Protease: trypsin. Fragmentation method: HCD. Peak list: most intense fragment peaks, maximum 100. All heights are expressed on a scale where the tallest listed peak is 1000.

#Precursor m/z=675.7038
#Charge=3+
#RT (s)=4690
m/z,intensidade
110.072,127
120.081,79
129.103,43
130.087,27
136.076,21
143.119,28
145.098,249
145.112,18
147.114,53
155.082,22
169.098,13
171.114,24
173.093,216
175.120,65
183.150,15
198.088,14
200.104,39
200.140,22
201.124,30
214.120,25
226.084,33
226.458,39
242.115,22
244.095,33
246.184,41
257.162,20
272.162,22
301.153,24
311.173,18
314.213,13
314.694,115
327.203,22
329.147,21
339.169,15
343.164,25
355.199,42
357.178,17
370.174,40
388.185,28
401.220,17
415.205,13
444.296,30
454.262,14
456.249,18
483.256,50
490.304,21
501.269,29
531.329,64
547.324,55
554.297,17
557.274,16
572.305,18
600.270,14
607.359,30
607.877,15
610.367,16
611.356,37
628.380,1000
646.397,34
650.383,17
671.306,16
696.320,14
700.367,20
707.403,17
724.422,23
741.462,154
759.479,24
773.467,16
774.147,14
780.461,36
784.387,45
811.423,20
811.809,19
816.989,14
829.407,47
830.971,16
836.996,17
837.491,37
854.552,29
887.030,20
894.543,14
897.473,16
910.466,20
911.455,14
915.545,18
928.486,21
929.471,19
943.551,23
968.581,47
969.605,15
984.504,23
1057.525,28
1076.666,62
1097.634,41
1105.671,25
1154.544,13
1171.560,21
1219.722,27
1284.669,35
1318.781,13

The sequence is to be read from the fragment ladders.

Precursor m/z = 675.7038, charge = 3+, neutral mass = 2024.090 Da.

The y ions, taken from the C-terminus, build up from water plus a proton (19.018):
y1 175.120: +156.102 = R
y ion 444.296: +269.176 = maybe L/I + R; order not shown
y ion 531.329: +87.033 = S
y ion 628.380: +97.051 = P
y ion 741.462: +113.082 = L/I
y ion 854.552: +113.090 = L/I
y ion 968.581: +114.029 = N
y ion 1097.634: +129.053 = E
Beyond the last y ion, up to the whole peptide (MH+): 927.46 = a gap (residues unknown)

For the b series, read from the N-terminus and start from a proton (1.007):
b2 173.093: +172.086 = maybe A + T; order not shown
b3 301.153: +128.060 = Q
b4 388.185: +87.032 = S
b5 501.269: +113.084 = L/I
b6 572.305: +71.036 = A
b7 700.367: +128.062 = Q
b8 829.407: +129.040 = E
b9 928.486: +99.079 = V
b10 1057.525: +129.039 = E
b11 1171.560: +114.035 = N

From these steps alone: [gap 172.086]QSLAQEVENLLPS[gap 269.176]R. Mass does not tell L from I, so L stands for either.

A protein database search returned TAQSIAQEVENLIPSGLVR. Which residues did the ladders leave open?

172.086 = TA (calculated 172.085)
269.176 = GLV (calculated 269.174)
Calculated mass 2024.090 Da; observed 2024.090 Da.

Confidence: 0.99
Labelled peaks: internal GL-CO (143.119), a2 (145.098), b2-H2O (155.082), internal GL (171.114), b2 (173.093), y1 (175.120), internal AQ (200.104), internal SI (201.124), internal EN-H2O (226.084), internal PSG (242.115), internal EN (244.095), y2-NH3 (257.162), internal SIA (272.162), b3 (301.153), y6++ (314.694), internal AQE (329.147), internal QEV-H2O (339.169), internal VEN (343.164), internal IPSG (355.199), internal QEV (357.178), b4-H2O (370.174), b4 (388.185), y4 (444.296), internal VENL (456.249), b5-H2O (483.256), b5 (501.269), y5 (531.329), b6-H2O (554.297), b6 (572.305), y6-H2O (610.367), y6-NH3 (611.356), y6 (628.380), b7 (700.367), y7 (741.462), b8 (829.407), y8 (854.552), b9-H2O (910.466), b9-NH3 (911.455), b9 (928.486), y9 (968.581), b10 (1057.525), y10 (1097.634), b11-NH3 (1154.544), b11 (1171.560)